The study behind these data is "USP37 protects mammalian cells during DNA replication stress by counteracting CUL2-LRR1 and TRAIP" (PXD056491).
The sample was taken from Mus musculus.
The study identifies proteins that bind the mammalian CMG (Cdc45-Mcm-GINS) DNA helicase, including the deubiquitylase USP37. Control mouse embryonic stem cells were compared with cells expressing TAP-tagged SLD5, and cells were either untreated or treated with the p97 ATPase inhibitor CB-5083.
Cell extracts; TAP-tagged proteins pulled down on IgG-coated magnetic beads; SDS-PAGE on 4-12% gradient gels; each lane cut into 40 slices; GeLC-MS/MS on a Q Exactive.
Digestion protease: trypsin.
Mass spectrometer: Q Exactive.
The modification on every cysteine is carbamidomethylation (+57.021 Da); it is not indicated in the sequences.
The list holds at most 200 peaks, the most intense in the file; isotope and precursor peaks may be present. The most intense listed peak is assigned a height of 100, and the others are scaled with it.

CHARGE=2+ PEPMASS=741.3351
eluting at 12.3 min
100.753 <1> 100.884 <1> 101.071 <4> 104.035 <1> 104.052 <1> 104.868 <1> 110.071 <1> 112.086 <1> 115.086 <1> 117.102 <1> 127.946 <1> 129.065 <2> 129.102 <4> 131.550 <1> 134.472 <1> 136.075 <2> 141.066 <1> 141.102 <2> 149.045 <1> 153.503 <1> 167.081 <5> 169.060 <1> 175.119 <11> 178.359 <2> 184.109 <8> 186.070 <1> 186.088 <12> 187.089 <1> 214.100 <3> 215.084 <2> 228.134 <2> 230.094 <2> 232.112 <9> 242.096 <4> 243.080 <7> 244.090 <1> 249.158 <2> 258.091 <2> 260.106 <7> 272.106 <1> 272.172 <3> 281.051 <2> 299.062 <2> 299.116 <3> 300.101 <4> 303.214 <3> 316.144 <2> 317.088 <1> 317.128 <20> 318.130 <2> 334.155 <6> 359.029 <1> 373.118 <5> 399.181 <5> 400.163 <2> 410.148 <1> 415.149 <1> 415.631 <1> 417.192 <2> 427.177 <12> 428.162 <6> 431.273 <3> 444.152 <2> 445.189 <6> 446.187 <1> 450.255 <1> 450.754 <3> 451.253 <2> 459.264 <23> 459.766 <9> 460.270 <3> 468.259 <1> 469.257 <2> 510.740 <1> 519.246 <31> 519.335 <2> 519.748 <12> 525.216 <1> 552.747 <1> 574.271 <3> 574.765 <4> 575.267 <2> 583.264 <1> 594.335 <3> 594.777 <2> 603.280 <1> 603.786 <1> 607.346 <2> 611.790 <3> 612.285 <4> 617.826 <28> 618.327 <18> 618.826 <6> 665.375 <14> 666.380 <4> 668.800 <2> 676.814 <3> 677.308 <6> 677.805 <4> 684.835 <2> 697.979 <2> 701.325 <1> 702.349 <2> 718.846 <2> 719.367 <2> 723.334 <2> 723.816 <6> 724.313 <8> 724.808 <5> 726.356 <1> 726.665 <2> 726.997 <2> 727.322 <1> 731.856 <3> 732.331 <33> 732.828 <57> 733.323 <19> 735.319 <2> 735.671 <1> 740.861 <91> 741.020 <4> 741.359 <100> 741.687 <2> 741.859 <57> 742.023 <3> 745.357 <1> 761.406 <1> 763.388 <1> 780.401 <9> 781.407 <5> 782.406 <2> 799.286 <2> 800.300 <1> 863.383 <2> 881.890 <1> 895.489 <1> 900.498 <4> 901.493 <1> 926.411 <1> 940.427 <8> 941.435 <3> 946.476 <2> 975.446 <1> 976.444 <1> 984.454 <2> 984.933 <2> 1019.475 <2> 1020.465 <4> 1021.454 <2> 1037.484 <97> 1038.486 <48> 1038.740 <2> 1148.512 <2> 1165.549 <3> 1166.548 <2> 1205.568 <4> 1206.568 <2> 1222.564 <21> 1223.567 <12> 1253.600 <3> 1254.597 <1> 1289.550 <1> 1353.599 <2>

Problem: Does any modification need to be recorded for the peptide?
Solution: No, there is none to report.

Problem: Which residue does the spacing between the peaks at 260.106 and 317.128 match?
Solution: The gap amounts to 57.022; the matching residue is glycine (G) at residue mass 57.021.

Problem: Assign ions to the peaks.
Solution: y1 +R (175.119) | y2 +K (303.214) | y3 +Q (431.273) | y4 +Y (594.335) | y5 +A (665.375) | y6 +D (780.401) | y7 +C (940.427) | y8 +P (1037.484) | y8++ (519.246) | y9 +Q (1165.549) | y10 +G (1222.564) | y10++ (611.790) | y11 +M (1353.599) | y11++ (677.308) | b2 +QM (260.106) | b3 +G (317.128) | b4 +Q (445.189) | y8-H2O (1019.475) | y8-NH3 (1020.465) | y8-NH3++ (510.740) | y9-NH3 (1148.512) | y9-H2O++ (574.271) | y9-NH3++ (574.765) | y10-NH3++ (603.280) | y11-NH3++ (668.800) | b2-H2O (242.096) | b2-NH3 (243.080) | b3-H2O (299.116) | b3-NH3 (300.101) | b4-H2O (427.177) | b4-NH3 (428.162) | b5-NH3 (525.216) | b7-H2O (799.286) | b11-H2O (1289.550) | a1 (101.071) | a2 (232.112) | a4 (417.192) | parent-H2O++ (732.331) | parent-NH3++ (732.828) | internal-GQ (186.088) | internal-PC-CO (230.094) | internal-PC (258.091) | internal-PCD (373.118) | internal-PCDA (444.152) | imm M (104.052) | imm R-NH3 (112.086) | imm Y (136.075) | internal-GQ M+1 (187.089) | b3 M+1 (318.130) | y8++ M+1 (519.748) | y9-NH3++ M+1 (575.267) | y10-NH3++ M+1 (603.786) | y5 M+1 (666.380) | y11++ M+1 (677.805) | parent-NH3++ M+1 (733.323) | y6 M+1 (781.407) | y6 M+2 (782.406) | y7 M+1 (941.435) | y8 M+1 (1038.486) | y9 M+1 (1166.548) | y10 M+1 (1223.567)

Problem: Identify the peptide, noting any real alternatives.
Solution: QMGQPCDAYQKR
Assignment confidence: almost certain

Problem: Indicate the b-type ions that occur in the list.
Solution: b2, b3 and b4.

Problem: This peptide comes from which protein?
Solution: Desmoplakin (Dsp, E9Q557), residues 142 to 153.

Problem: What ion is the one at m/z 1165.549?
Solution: m/z 1165.549 is labelled y9, which refers to the last 9 residues (QPCDAYQKR), charge 1+.

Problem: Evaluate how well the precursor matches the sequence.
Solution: Calculated m/z: 741.3348; error: +0.4 ppm.